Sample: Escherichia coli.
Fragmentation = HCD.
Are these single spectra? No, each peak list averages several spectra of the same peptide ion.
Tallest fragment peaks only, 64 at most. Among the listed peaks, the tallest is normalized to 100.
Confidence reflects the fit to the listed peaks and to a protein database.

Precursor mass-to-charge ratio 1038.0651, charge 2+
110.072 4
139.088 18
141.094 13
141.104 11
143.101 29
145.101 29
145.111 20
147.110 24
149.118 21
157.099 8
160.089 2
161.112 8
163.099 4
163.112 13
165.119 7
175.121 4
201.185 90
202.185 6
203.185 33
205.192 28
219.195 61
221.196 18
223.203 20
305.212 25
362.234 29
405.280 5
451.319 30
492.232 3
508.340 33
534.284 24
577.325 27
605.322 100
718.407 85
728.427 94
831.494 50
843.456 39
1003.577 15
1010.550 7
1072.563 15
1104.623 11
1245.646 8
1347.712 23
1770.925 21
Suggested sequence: [iTRAQ8plex]-GDGAILTATQN[Deamidated]GYGK[iTRAQ8plex]
Match probability: 99%
Modified residues: an iTRAQ 8-plex tag on the N-terminus, deamidation on N11 and an iTRAQ 8-plex tag on K15; Calculated mass: 2074.1156 Da; Intensity explained: 54%; Bond coverage: 11 of 14; Protein match: DNA gyrase subunit A (gyrA, P0AES4); Residues: 740-754; Protein's organism: Escherichia coli; Order taken from the database: D2-G3, T7-A8, G12-Y13
Assigned peaks: 305.212 cleaved tag, 362.234 b1, 451.319 y1, 508.340 y2, 534.284 b3, 577.325 a4, 605.322 b4, 718.407 b5, 728.427 y4, 831.494 b6, 843.456 y5, 1003.577 b8, 1072.563 y7, 1104.623 b9, 1347.712 b11